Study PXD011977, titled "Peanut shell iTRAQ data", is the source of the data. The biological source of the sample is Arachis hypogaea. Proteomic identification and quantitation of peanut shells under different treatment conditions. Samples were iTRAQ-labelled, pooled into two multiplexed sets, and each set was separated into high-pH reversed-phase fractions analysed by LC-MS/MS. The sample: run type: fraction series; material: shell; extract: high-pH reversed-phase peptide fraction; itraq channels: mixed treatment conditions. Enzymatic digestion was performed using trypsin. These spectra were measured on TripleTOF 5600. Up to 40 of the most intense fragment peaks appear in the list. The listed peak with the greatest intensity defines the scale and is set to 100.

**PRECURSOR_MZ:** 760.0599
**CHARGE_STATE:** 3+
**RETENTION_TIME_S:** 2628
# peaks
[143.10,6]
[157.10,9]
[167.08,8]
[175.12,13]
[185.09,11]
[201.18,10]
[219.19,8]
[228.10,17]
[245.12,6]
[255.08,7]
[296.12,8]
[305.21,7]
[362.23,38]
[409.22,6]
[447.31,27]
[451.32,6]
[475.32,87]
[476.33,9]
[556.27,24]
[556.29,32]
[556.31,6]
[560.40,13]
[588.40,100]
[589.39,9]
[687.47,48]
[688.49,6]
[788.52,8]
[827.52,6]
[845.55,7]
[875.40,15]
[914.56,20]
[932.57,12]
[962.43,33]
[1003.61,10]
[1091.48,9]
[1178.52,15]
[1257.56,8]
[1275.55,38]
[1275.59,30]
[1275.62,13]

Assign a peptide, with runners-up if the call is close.
  (itraq8)-GLIVTGSAPSESGFDFFSR	very strong, 99%

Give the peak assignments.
[(175.12, "y1"), (409.22, "y3"), (556.29, "y4"), (875.40, "y7"), (962.43, "y8"), (1091.48, "y9"), (1178.52, "y10"), (1275.55, "y11"), (362.23, "b1"), (475.32, "b2"), (588.40, "b3"), (687.47, "b4"), (788.52, "b5"), (845.55, "b6"), (932.57, "b7"), (1003.61, "b8"), (245.12, "y2-NH3"), (1257.56, "y11-H2O"), (827.52, "b6-H2O"), (914.56, "b7-H2O"), (560.40, "a3"), (157.10, "internal-PS-CO"), (167.08, "internal-PS-H2O"), (185.09, "internal-PS")]

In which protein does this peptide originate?
Isomerase (Ahy_B06g079995, A0A444YGX7), residues 273 to 291 (shared; other genes: 1).

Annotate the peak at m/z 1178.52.
The identity of the m/z 1178.52 peak is y10: the last 10 residues (SESGFDFFSR), charge 1+.